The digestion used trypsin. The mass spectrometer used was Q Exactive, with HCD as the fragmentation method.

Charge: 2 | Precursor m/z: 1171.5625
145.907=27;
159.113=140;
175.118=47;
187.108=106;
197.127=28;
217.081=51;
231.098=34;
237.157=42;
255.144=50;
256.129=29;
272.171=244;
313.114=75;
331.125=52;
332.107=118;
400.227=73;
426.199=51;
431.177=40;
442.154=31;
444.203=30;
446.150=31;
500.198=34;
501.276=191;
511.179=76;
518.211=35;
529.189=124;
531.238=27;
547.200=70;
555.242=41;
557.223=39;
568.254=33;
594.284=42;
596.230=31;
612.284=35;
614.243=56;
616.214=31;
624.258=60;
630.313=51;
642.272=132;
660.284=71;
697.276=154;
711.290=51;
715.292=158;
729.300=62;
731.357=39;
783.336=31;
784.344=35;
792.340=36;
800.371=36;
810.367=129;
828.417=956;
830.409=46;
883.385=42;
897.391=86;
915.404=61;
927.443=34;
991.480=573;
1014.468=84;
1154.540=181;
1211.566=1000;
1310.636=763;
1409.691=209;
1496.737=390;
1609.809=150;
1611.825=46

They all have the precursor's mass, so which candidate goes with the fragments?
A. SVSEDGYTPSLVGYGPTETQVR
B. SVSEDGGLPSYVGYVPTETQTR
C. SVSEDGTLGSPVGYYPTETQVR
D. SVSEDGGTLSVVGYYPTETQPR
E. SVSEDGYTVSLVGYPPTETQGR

D, peptide SVSEDGGTLSVVGYYPTETQPR. Matched b and y ion counts: 3 for A, 3 for B, 5 for C, 16 for D and 3 for E.

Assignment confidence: 0.99
Marked peaks:
* 159.113 = a2
* 175.118 = y1
* 187.108 = b2
* 217.081 = SE internal
* 231.098 = TE internal
* 255.144 = y2-NH3
* 256.129 = b3-H2O
* 272.171 = y2
* 331.125 = DGGT internal
* 332.107 = SED internal
* 400.227 = y3
* 431.177 = VSED internal
* 500.198 = b5-H2O
* 501.276 = y4
* 518.211 = b5
* 557.223 = b6-H2O
* 614.243 = b7-H2O
* 630.313 = y5
* 715.292 = b8-H2O
* 731.357 = y6
* 828.417 = y7
* 915.404 = b10-H2O
* 991.480 = y8
* 1014.468 = b11-H2O
* 1154.540 = y9
* 1211.566 = y10
* 1310.636 = y11
* 1409.691 = y12
* 1496.737 = y13
* 1609.809 = y14